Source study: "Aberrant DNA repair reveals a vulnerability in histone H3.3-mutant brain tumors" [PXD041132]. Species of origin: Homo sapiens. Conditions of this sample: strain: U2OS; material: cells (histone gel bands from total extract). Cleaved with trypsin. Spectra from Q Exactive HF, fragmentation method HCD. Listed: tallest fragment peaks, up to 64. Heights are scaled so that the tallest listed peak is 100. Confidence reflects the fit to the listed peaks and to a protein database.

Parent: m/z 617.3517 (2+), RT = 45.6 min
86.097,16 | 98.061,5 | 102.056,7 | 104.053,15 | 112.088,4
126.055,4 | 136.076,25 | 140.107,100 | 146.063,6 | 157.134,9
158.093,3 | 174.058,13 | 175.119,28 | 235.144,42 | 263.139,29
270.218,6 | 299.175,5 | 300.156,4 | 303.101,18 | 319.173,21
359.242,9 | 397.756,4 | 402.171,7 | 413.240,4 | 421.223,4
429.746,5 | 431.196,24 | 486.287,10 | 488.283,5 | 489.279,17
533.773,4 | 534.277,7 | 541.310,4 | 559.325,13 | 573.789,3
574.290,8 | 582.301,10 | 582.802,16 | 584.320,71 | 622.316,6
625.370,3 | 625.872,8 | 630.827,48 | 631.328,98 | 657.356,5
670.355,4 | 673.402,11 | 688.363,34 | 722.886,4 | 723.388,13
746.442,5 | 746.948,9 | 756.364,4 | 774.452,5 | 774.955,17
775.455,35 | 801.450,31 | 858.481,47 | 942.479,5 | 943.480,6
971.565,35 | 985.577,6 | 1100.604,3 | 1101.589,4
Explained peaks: 858.481 y8 | 235.144 a2 | 971.565 y9 | 263.139 b2 | 175.119 y1 | 136.076 imm. Y | 489.279 y5 | 86.097 imm. L/I | 673.402 y6 | 486.287 y9^2 | 299.175 internal IGQ | 429.746 y8^2 | 112.088 imm. R-NH3 | 158.093 y1-NH3
Matches:
1. YVIGQK[Propionyl]GSGIR, 0.85
PTMs: propionylation on K6
Elemental formula: C55H92N16O16
Monoisotopic mass: 1232.6877 Da
Precursor error: +0.9 ppm
Explained intensity: 27%
Source protein: Vigilin (HDLBP, Q00341)
Protein positions: 986-996
Protein's organism: Homo sapiens
Order not fixed by the main ion series: Y1-V2, G4-Q5, G7-I10